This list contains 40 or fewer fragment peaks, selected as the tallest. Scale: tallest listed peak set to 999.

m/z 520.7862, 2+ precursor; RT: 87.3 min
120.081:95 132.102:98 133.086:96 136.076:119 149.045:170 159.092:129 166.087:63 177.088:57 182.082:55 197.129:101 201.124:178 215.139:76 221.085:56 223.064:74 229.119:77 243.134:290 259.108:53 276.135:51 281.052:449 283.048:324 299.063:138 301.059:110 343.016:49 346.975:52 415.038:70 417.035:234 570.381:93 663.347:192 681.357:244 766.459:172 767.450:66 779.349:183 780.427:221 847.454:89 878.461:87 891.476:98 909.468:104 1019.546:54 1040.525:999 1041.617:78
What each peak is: {"132.102": "y1", "681.357": "b6", "780.427": "b7", "909.468": "b8", "243.134": "y2-H2O", "663.347": "b6-H2O"}
Assignment: THLESLVEL
Probability correct: 0.90
Mods: none
Share of listed intensity explained: 19%
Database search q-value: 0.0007
Order taken from the database: T1-L6

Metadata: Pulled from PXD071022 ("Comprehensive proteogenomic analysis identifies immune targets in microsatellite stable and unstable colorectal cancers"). Source organism: Homo sapiens. Sample conditions: material: primary tumor tissue (colon); clinical group: colorectal adenocarcinoma; extract: HLA class I peptides (W6/32 immunoprecipitation). A protease was not used on the sample before the peptides were measured. Acquired on Orbitrap Ascend.